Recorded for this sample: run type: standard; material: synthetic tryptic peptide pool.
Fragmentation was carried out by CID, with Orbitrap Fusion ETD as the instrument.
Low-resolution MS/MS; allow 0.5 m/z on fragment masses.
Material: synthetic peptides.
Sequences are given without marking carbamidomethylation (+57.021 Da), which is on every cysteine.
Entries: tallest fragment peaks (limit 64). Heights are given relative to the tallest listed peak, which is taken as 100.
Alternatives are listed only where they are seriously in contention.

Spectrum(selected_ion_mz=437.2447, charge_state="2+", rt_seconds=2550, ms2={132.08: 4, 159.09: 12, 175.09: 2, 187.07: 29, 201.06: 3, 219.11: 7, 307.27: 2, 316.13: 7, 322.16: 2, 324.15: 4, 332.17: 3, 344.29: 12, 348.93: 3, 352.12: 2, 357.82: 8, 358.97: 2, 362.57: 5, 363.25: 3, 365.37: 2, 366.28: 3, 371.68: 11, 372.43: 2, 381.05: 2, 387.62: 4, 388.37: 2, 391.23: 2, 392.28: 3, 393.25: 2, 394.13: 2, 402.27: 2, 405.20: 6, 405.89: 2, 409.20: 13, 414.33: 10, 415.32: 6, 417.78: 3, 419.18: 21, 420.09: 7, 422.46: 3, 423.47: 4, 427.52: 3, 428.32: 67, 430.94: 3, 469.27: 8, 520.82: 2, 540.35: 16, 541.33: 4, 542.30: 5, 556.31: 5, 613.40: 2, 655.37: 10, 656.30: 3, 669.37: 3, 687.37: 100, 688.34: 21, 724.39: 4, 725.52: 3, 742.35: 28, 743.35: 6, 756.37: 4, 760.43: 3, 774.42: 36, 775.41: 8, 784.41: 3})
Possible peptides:
1. VSFAHLSL [almost certain, 99%]
Molecular formula: C41H64N10O11
Theoretical neutral mass: 872.4756 Da
Share of listed intensity explained: 74%
Backbone bonds with an ion: 7 of 7
Precursor neutral mass: 872.475 Da
Termini: one end was not made by the enzyme
Annotation: y1 at 132.08 | y2 at 219.11 | y3 at 332.17 | y4 at 469.27 | y5 at 540.35 | y6 at 687.37 | y6²⁺ at 344.29 | y7 at 774.42 | b2 at 187.07 | b4 at 405.20 | b5 at 542.30 | b6 at 655.37 | b7 at 742.35 | b7²⁺ at 371.68 | y2-H2O at 201.06 | y6-H2O at 669.37 | y7-H2O at 756.37 | b3-H2O at 316.13 | b7-H2O at 724.39 | a2 at 159.09 | precursor-H2O²⁺ at 428.32 | y5+i at 541.33 | b6+i at 656.30 | y6+i at 688.34 | b7+i at 743.35 | y7+i at 775.41